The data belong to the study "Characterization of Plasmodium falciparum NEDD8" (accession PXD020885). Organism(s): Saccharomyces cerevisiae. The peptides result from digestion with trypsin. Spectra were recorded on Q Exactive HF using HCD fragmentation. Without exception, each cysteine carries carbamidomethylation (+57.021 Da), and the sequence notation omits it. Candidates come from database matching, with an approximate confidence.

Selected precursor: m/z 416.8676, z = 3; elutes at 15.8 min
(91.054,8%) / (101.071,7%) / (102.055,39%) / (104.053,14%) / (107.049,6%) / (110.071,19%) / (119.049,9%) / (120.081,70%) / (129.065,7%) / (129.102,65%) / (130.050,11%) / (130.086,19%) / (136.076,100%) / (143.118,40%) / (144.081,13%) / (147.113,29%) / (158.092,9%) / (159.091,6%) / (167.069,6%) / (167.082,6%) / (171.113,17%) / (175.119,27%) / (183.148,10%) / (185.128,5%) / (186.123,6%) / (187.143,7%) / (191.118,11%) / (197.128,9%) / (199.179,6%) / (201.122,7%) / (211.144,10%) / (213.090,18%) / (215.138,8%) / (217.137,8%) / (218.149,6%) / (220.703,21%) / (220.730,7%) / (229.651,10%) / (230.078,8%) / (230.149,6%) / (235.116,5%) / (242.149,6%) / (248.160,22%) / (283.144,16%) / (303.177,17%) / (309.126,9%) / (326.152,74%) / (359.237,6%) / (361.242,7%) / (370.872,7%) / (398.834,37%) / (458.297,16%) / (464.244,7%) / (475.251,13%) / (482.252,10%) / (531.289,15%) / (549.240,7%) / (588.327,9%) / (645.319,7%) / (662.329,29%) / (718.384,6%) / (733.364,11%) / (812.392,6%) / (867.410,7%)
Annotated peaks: Imm-F (120.081), y1-H2O (129.102), y1-NH3 (130.086), Imm-Y (136.076), y1 (147.113), a2 (283.144), y8 (867.410)
Likeliest peptide: YFAGSADKFDK
Assignment confidence: 60%